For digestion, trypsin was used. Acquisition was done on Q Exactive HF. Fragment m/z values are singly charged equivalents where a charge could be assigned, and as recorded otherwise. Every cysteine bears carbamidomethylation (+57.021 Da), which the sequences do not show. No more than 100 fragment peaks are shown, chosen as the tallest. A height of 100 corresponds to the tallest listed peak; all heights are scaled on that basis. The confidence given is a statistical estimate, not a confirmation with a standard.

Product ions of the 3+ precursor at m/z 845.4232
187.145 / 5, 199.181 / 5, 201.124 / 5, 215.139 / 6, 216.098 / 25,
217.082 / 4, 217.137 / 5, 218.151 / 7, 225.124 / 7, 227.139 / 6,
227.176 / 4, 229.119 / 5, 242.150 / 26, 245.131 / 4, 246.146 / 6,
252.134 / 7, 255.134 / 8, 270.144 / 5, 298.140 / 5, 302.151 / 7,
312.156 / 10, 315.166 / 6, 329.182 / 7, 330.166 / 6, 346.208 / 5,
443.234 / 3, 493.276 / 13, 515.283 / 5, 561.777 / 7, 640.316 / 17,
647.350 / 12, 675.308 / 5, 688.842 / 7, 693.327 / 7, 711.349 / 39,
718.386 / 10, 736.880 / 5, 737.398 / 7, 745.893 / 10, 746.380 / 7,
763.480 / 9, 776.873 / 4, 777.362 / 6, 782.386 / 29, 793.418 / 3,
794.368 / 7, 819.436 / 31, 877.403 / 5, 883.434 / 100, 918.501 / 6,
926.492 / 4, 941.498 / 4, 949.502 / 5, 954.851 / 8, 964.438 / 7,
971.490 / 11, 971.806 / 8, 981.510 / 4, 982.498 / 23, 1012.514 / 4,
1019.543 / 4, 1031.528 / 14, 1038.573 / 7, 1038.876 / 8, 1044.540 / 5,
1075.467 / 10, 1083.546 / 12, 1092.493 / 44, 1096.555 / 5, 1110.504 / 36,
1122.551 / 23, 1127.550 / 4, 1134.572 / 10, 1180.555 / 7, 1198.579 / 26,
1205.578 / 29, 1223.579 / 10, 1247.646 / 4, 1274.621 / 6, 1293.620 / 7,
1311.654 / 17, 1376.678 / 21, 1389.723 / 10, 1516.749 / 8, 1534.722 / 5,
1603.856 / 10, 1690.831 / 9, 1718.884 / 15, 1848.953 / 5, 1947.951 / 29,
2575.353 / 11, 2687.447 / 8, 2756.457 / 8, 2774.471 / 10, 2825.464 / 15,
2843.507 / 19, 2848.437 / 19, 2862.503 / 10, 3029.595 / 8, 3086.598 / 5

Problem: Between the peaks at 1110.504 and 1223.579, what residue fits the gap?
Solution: It works out to 113.075, which fits leucine or isoleucine (L/I) (residue mass 113.084).

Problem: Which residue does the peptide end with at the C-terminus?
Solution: Lysine [K].

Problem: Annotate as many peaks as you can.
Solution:
218.151,y2 +AK
346.208,y3 +Q
493.276,y4 +F
640.316,y5 +M(ox)
711.349,y6 +A
782.386,y7 +A
883.434,y8 +T
982.498,y9 +V
1083.546,y10 +T
1198.579,y11 +D
1311.654,y12 +L
242.150,b2 +LQ
329.182,b3 +S
693.327,b6 +NSY
794.368,b7 +T
1110.504,b10 +TNT
1223.579,b11 +L
201.124,y2-NH3
647.350,y6-CH4SO
718.386,y7-CH4SO
819.436,y8-CH4SO
918.501,y9-CH4SO
1134.572,y11-CH4SO
1180.555,y11-H2O
225.124,b2-NH3
312.156,b3-NH3
675.308,b6-H2O
877.403,b8-H2O
1092.493,b10-H2O
1205.578,b11-H2O
187.145,internal TL-CO
199.181,internal LL-CO
215.139,internal TL
216.098,internal QS
217.082,internal DT
227.176,internal LL
229.119,internal LD
330.166,internal LDT

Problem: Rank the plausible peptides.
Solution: LQSNSYTTNTLLDTVTAAM(ox)FQAK (confidence 0.99)

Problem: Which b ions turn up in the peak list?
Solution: b2, b3, b6, b7, b10 and b11.

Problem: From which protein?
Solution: Protein FREE1 (FREE1, Q9ASS2), residues 388 to 410; number of other genes with the same peptide: 3.

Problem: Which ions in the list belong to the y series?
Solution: y2, y3, y4, y5, y6, y7, y8, y9, y10, y11 and y12.

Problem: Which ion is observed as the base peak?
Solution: That's y8 at m/z 883.434, in other words the last 8 residues (TAAMFQAK), charge 1+.